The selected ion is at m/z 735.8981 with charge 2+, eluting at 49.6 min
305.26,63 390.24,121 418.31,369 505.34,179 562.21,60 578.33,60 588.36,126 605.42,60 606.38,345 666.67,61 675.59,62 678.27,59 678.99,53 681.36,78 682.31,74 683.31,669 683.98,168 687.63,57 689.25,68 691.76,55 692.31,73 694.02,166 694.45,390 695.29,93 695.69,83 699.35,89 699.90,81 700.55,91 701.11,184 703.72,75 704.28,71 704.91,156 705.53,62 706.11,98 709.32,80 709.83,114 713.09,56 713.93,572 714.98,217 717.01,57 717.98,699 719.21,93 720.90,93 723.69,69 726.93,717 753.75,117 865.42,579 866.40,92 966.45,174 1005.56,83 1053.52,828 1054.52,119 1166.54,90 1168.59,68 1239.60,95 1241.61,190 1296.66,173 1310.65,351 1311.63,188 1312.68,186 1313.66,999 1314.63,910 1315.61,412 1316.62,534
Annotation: y7 at 681.36, y9 +PS at 865.42, y10 +T at 966.45, y11 +S at 1053.52, b1 +[TMTpro]-L at 418.31, b2 +S at 505.34, b3 +T at 606.38, b8 at 1005.56, b9 +Y at 1168.59, b10 +A at 1239.60, b11 +G at 1296.66, b3-H2O at 588.36, a1 at 390.24, a3 at 578.33, a4 at 675.59, p-H2O²⁺ at 726.93, y9 iso1 at 866.40, y11 iso1 at 1054.52
Interpretation: [TMTpro]-LSTPSGGTYAGR - 0.99
Calculated mass: 1469.7799 Da; Error: +1.2 ppm; Cleavages seen: 8 of 11; Source protein: Viral protein TPX (KY5_3329c, A0A291QA24); Organism: Streptomyces formicae; Observed mass: 1469.782 Da; Residues the ladder does not order: P4-S5, G6-T8

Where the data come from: The biological source of the sample is Streptomyces formicae. Sample conditions: material: whole-cell biomass; medium: SFM agar; time: 5 days growth. Proteolytic enzyme: trypsin. Mass spectrometer: Orbitrap Eclipse. Fragmentation method: CID. Low-resolution MS/MS; allow 0.5 m/z on fragment masses.